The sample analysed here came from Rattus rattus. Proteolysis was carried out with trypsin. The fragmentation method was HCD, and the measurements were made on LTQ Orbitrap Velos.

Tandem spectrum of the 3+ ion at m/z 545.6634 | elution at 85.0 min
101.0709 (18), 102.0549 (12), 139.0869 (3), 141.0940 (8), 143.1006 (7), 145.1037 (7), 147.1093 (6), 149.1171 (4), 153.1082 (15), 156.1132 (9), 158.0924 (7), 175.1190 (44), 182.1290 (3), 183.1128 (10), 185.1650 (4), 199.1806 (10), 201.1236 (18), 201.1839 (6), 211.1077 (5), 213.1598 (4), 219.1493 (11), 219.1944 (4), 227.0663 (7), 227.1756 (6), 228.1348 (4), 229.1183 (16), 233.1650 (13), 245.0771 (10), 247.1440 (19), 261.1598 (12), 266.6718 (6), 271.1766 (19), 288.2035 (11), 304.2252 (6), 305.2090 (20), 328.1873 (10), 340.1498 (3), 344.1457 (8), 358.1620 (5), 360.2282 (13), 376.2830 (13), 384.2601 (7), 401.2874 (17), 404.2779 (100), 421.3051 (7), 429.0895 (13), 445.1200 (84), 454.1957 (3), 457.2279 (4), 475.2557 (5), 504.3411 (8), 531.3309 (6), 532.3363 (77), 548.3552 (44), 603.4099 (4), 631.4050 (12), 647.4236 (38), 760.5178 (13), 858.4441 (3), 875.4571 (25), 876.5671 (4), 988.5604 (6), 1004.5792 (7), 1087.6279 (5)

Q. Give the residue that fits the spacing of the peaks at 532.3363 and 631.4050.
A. Measured gap 99.0687 versus residue mass 99.0684: a match to valine (V).

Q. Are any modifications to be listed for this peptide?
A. Yes. To report: an iTRAQ 8-plex tag on the N-terminus.

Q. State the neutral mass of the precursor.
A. Evaluating 3 × (m/z − 1.00728) gives 1633.968 Da.

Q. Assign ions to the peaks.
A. 404.2779 b1; 532.3363 b2; 548.3552 y4; 175.1190 y1; 647.4236 y5; 305.2090 intact tag; 247.1440 internal-VF; 271.1766 y2-NH3; 201.1236 internal-VE-CO; 101.0709 imm Q; 401.2874 y3; 229.1183 internal-VE; 233.1650 internal-FL-CO; 376.2830 a1; 760.5178 y6; 360.2282 internal-IVF; 631.4050 b3; 261.1598 internal-FL; 102.0549 imm E; 288.2035 y2; 219.1493 internal-VF-CO; 328.1873 internal-DIV; 199.1806 internal-LI-CO; 245.0771 internal-ED; 504.3411 a2; 344.1457 internal-VED; 158.0924 y1-NH3; 1004.5792 y8; 227.0663 internal-ED-H2O; 384.2601 y3-NH3; 531.3309 y4-NH3; 227.1756 internal-LI; 988.5604 b6; 1087.6279 b7; 475.2557 internal-DIVF; 358.1620 internal-EDI; 211.1077 internal-VE-H2O; 603.4099 a3; 213.1598 internal-IV; 457.2279 internal-VEDI; 185.1650 internal-IV-CO; 228.1348 internal-QV; 340.1498 internal-EDI-H2O; 858.4441 b5-NH3

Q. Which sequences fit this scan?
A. [iTRAQ8plex]-VQVEDIVFLIR
How sure: very strong

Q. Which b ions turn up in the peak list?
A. b1, b2, b3, b6 and b7.

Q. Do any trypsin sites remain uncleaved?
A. No, none.

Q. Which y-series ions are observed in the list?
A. y1, y2, y3, y4, y5, y6 and y8.